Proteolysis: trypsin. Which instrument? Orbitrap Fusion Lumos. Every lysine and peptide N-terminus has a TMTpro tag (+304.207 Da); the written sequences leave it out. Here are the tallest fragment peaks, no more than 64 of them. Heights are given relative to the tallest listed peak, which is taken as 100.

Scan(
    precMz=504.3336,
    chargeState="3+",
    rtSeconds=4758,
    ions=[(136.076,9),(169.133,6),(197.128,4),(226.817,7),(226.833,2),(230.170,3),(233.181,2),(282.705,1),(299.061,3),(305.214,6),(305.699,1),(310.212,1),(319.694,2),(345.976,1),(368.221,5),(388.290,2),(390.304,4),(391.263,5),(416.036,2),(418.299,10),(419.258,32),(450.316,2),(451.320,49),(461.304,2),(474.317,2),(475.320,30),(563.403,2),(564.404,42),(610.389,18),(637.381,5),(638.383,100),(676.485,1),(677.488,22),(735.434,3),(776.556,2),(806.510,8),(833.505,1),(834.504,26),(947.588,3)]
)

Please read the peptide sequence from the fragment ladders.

A precursor at m/z 504.3336 with charge 3+ means a neutral mass of 1509.979 Da.

Reading the y ions from the C-terminus, with water plus a proton (19.018) as the start:
y1 451.320: +432.302 = K(+304.21)
y2 564.404: +113.084 = L/I
y3 677.488: +113.084 = L/I
y4 776.556: +99.068 = V
How far from the last y ion to MH+? 734.43 = a gap of unknown composition

We read the b series from the N-terminus, starting from a proton (1.007):
b1 418.299: +417.292 = L/I with the terminal +304.21
b2 475.320: +57.021 = G
b3 638.383: +163.063 = Y
b4 735.434: +97.051 = P
b5 834.504: +99.070 = V
b6 947.588: +113.084 = L/I
(MH+ - H2O) less the final b ion: 545.39 = a gap consistent with K(+304.21) + L/I

matched_peptide = IGYPVIIK; calculated_mass = 1509.978 Da. The mass differences alone cannot distinguish L from I.

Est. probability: 0.99
Peaks accounted for:
mz,ion
451.320,y1
564.404,y2
282.705,y2^2
677.488,y3
776.556,y4
418.299,b1
475.320,b2
638.383,b3
735.434,b4
834.504,b5
947.588,b6
390.304,a1
610.389,a3
806.510,a5
169.133,internal PV-CO
197.128,internal PV
310.212,internal PVI
136.076,immonium Y
305.214,tag ion